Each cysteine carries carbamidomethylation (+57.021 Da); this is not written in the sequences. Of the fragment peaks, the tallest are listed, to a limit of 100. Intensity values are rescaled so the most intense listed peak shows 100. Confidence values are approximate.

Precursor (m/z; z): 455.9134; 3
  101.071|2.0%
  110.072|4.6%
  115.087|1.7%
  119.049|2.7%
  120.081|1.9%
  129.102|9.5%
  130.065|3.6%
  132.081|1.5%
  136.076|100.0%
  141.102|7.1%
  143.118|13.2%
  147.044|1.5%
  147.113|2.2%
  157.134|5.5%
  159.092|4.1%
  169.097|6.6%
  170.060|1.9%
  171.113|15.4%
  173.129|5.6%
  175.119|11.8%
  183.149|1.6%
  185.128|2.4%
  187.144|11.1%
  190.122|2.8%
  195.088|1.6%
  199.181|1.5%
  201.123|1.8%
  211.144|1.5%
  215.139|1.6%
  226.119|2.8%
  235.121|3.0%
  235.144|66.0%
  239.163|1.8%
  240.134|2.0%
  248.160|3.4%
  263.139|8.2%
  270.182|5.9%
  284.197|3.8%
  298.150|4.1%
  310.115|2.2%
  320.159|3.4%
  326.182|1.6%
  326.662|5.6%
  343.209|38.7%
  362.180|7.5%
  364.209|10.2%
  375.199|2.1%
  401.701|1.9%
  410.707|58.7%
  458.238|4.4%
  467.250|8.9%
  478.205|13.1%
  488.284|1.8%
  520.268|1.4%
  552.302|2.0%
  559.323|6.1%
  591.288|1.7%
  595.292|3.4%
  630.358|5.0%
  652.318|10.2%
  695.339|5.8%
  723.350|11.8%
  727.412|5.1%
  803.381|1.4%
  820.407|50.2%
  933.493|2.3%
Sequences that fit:
  YVGLLPAGHDPAR [0.99]
Modified residues: none; Molecular formula: C62H96N18O17; Error: -1.3 ppm; Share of listed intensity explained: 81%; Organism: Frankia alni; Precursor neutral mass: 1364.718 Da; Stretches of unproven order: Y1-V2, P11-A12
Peak identities: 175.12 y_1 +R; 343.21 y_3 +PA; 458.24 y_4 +D; 595.29 y_5 +H; 298.15 y_5++; 652.32 y_6 +G; 326.66 y_6++; 723.35 y_7 +A; 362.18 y_7++; 820.41 y_8 +P; 410.71 y_8++; 933.49 y_9 +L; 467.25 y_9++; 552.30 y_11++ +GL; 263.14 b_2 +YV; 320.16 b_3 +G; 326.18 y_3-NH3; 803.38 y_8-NH3; 401.70 y_8-H2O++; 235.14 a_2; 141.10 internal PA-CO; 143.12 internal GL-CO; 169.10 internal PA; 171.11 internal GL; 183.15 internal LP-CO; 195.09 internal GH; 211.14 internal LP; 226.12 internal PAG; 270.18 internal VGL; 284.20 internal GLL; 310.12 internal GHD; 478.21 internal PAGHD; 110.07 immonium H; 136.08 immonium Y

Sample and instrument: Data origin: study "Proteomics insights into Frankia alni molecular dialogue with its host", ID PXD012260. Taxon: Frankia alni ACN14a. Cleaved with trypsin. The instrument used was Q Exactive.